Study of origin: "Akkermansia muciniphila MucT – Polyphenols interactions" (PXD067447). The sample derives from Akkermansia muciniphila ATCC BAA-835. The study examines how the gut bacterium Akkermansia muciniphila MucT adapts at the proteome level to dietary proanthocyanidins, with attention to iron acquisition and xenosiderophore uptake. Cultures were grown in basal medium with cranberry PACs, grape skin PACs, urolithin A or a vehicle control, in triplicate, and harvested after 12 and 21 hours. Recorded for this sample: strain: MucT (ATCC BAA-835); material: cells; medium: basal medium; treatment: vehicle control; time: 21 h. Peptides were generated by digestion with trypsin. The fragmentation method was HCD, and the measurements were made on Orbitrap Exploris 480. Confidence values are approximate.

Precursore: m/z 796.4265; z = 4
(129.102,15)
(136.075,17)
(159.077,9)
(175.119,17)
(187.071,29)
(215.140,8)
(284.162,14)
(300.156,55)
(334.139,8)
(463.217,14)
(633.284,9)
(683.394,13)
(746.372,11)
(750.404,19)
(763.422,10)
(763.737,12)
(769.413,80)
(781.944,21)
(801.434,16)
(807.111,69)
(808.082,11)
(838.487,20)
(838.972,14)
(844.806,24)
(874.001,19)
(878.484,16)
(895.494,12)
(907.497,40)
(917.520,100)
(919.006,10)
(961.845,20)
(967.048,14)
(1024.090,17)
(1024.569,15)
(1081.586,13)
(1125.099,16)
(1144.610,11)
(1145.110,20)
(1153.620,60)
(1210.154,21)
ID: DALYSTLLGSDNVSALTVASFVGRDLVSRR
Match confidence: 0.99
Lower-ranked matches: none in contention
Molecular formula: C138H228N40O46 | Calculated mass: 3181.6731 Da | Precursor mass error: +1.2 ppm | Intensity explained: 84% | Observed mass: 3181.677 Da | Residues the ladder does not order: D1-A2, T17-R29
Assignments: 175.119 -> y1 | 781.944 -> y14^2 | 838.487 -> y15^2 | 874.001 -> y16^2 | 917.520 -> y17^2 | 967.048 -> y18^2 | 1024.090 -> y19^2 | 1081.586 -> y20^2 | 1125.099 -> y21^2 | 750.404 -> y21^3 | 1153.620 -> y22^2 | 769.413 -> y22^3 | 1210.154 -> y23^2 | 807.111 -> y23^3 | 844.806 -> y24^3 | 878.484 -> y25^3 | 907.497 -> y26^3 | 961.845 -> y27^3 | 187.071 -> b2 | 300.156 -> b3 | 463.217 -> b4 | 1144.610 -> y22-H2O^2 | 1145.110 -> y22-NH3^2 | 633.284 -> b6-H2O | 746.372 -> b7-H2O | 159.077 -> a2 | 215.140 -> internal TL | 136.075 -> immonium Y